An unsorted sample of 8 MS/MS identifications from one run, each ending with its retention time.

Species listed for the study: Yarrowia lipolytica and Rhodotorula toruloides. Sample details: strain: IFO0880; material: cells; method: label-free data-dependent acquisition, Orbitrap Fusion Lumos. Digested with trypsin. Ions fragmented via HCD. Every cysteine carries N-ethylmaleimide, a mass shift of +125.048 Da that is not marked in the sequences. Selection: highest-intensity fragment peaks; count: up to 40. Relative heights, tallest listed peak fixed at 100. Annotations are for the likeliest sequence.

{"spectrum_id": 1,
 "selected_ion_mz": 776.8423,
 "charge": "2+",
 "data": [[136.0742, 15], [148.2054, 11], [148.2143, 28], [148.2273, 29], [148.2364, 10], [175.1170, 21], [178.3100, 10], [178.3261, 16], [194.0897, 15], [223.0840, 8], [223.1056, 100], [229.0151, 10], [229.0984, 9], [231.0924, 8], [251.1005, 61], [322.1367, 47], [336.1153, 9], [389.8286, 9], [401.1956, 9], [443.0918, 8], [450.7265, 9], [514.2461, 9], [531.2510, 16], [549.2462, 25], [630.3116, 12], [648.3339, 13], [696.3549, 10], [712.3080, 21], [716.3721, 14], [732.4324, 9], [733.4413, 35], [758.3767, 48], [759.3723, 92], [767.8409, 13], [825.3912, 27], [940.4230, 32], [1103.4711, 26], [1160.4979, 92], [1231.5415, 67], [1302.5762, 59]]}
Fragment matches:
y5+	549.2462
y6+	712.3080
y7+	825.3912
y8+	940.4230
y9+	1103.4711
y10+	1160.4979
y11+	1231.5415
y12+	1302.5762
b2+	251.1005
b3+	322.1367
a2+	223.1056
internal GYD	336.1153
imm Y	136.0742
Possible identities:
1. SYAAGYDLYSAEDK (confidence 99%)
Retention time: 47.1 min

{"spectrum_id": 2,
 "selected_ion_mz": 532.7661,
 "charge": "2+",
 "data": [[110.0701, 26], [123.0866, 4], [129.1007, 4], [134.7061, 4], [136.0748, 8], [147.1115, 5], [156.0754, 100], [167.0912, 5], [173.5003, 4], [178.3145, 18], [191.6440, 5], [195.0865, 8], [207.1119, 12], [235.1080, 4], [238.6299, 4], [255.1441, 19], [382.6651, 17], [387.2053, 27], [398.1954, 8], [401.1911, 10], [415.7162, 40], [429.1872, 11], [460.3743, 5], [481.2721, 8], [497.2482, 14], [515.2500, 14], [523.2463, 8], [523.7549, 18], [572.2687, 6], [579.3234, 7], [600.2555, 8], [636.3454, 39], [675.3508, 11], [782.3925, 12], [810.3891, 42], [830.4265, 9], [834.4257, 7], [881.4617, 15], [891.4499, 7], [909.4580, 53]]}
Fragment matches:
y1+	156.0754
y2+	255.1441
y6+	579.3234
y7+	636.3454
y8++	387.2053
y9+	830.4265
y9++	415.7162
y10++	497.2482
b2+	235.1080
b4+	429.1872
b7+	600.2555
b9+	810.3891
b10+	909.4580
b10-H2O+	891.4499
a2+	207.1119
a4+	401.1911
a9+	782.3925
a10+	881.4617
internal GH-CO	167.0912
internal GH	195.0865
imm H	110.0701
imm Y	136.0748
Possible identities:
1. AYGHGGGPIVH (confidence 99%)
Retention time: 20.7 min

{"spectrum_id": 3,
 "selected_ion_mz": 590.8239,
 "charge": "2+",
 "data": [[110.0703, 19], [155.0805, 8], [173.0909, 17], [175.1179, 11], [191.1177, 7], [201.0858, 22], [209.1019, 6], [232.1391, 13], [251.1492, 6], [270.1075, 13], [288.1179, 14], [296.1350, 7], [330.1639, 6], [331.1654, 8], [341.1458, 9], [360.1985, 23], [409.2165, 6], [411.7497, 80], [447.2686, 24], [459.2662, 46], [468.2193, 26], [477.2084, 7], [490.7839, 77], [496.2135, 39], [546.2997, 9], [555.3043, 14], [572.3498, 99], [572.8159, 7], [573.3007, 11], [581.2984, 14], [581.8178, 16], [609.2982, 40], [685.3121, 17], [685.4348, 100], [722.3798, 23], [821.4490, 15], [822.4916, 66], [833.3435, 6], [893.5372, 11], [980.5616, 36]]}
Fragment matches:
y1+	175.1179
y2+	232.1391
y3+	360.1985
y4+	459.2662
y5+	572.3498
y6+	685.4348
y7+	822.4916
y7++	411.7497
y8+	893.5372
y8++	447.2686
y9+	980.5616
y9++	490.7839
y10++	555.3043
b2+	201.0858
b3+	288.1179
b5+	496.2135
b6+	609.2982
b7+	722.3798
b8+	821.4490
y10-H2O++	546.2997
b3-H2O+	270.1075
b4-H2O+	341.1458
a2+	173.0909
a5+	468.2193
a6+	581.2984
precursor-H2O++	581.8178
internal AH	209.1019
internal HL	251.1492
internal SAH	296.1350
internal SAHL	409.2165
imm H	110.0703
Possible identities:
1. AESAHLLVQGR (confidence 99%)
Retention time: 39.1 min

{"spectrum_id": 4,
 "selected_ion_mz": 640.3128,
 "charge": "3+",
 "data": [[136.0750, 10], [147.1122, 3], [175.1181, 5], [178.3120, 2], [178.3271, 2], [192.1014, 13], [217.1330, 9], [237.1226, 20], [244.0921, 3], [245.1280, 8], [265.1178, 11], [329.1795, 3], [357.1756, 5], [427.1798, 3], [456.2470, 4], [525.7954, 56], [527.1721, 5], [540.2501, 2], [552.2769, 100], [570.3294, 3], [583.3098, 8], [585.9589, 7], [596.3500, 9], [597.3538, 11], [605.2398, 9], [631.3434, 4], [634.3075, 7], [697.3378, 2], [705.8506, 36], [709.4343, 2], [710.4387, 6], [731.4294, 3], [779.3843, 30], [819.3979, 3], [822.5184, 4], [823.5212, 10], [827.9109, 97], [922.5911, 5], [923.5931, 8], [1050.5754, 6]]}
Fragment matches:
y1+	175.1181
y8+	1050.5754
y8++	525.7954
y9++	583.3098
y11++	705.8506
y12++	779.3843
y13++	827.9109
y13+++	552.2769
y14+++	585.9589
b2+	265.1178
y11-NH3++	697.3378
y13-NH3++	819.3979
a2+	237.1226
precursor-H2O+++	634.3075
internal PF-CO	217.1330
internal PF	245.1280
internal PFMNN(deam)	605.2398
imm Y	136.0750
Possible identities:
1. YTPFMNN(deam)YRPQLFAR (confidence 99%)
Retention time: 72.0 min

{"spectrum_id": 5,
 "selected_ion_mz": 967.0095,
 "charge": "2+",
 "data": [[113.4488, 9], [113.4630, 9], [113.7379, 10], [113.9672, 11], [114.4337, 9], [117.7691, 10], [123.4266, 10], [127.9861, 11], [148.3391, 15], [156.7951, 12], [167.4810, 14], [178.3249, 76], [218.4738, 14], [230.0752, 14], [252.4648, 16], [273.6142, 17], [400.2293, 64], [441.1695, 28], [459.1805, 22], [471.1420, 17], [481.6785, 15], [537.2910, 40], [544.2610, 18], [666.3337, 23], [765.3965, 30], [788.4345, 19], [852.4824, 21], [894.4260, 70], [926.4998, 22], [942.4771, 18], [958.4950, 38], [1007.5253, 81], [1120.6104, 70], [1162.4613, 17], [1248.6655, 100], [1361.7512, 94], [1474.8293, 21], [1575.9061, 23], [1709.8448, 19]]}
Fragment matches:
y4+	400.2293
y5+	537.2910
y6+	666.3337
y7+	765.3965
y8+	894.4260
y9+	1007.5253
y10+	1120.6104
y11+	1248.6655
y12+	1361.7512
y13+	1474.8293
y14+	1575.9061
y14++	788.4345
y16++	852.4824
b2+	230.0752
b5+	459.1805
b9+	926.4998
b5-H2O+	441.1695
precursor-NH3++	958.4950
Possible identities:
1. NDGATILQLIEVEHPAGR (confidence 99%)
Retention time: 79.4 min

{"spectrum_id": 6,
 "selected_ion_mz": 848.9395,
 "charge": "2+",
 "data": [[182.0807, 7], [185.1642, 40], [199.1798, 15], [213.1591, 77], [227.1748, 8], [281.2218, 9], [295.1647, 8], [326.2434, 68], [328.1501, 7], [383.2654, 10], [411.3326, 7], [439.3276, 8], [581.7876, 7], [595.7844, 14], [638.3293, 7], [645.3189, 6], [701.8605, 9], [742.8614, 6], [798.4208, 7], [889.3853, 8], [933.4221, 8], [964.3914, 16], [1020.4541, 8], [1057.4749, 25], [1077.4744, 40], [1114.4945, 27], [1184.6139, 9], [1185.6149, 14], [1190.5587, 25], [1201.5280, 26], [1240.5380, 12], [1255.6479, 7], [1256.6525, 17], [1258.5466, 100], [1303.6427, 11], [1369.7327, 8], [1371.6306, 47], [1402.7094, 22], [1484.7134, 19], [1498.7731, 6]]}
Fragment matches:
y1+	182.0807
y2+	295.1647
y7+	889.3853
y9+	1057.4749
y10+	1114.4945
y11+	1201.5280
y12+	1258.5466
y13+	1371.6306
y14+	1484.7134
y14++	742.8614
b2+	213.1591
b3+	326.2434
b4+	439.3276
b14+	1402.7094
b14++	701.8605
y12-H2O+	1240.5380
a2+	185.1642
a4+	411.3326
internal II-CO	199.1798
internal II	227.1748
internal VIIG	383.2654
Possible identities:
1. LVIIGSGPAGHTCAIY (confidence 99%)
Retention time: 76.5 min

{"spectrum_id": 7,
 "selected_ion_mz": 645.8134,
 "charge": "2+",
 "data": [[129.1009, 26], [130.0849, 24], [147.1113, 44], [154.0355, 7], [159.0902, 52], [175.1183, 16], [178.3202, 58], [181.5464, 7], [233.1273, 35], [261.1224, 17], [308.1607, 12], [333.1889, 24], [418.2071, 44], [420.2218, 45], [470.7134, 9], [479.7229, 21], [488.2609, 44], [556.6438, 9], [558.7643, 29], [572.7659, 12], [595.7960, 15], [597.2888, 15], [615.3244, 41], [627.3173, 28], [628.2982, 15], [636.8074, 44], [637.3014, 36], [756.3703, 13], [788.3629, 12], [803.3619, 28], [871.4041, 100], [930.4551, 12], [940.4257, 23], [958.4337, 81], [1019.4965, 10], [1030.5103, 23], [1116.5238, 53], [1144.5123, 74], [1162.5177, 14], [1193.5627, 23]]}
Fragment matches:
y1+	147.1113
y2+	333.1889
y3+	420.2218
y7+	803.3619
y9+	1030.5103
y10+	1193.5627
y10++	597.2888
b2+	261.1224
b4+	488.2609
b7+	756.3703
b8+	871.4041
b9+	958.4337
b9++	479.7229
b10+	1144.5123
b10++	572.7659
y1-H2O+	129.1009
y1-NH3+	130.0849
b9-H2O+	940.4257
b9-H2O++	470.7134
a2+	233.1273
a10+	1116.5238
precursor-H2O++	636.8074
precursor-NH3++	637.3014
imm W	159.0902
Possible identities:
1. PYARPGNDSWK (confidence 99%)
Retention time: 27.3 min

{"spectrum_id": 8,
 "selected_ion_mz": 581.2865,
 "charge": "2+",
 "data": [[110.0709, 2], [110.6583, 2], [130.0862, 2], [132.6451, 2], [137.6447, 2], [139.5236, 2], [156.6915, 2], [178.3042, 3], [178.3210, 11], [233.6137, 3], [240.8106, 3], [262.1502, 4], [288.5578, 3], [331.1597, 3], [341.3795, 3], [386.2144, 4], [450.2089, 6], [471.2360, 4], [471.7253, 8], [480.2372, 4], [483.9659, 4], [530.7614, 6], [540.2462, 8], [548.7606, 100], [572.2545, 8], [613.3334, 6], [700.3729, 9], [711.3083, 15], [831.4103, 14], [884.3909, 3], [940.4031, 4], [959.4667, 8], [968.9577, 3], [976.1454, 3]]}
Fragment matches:
y2+	262.1502
y5+	613.3334
y6+	700.3729
y7+	831.4103
y8+	959.4667
y8++	480.2372
y9++	530.7614
b3+	331.1597
y8-H2O++	471.2360
y8-NH3++	471.7253
imm H	110.0709
Possible identities:
1. TTQMSTHLSR (confidence 99%)
Retention time: 20.6 min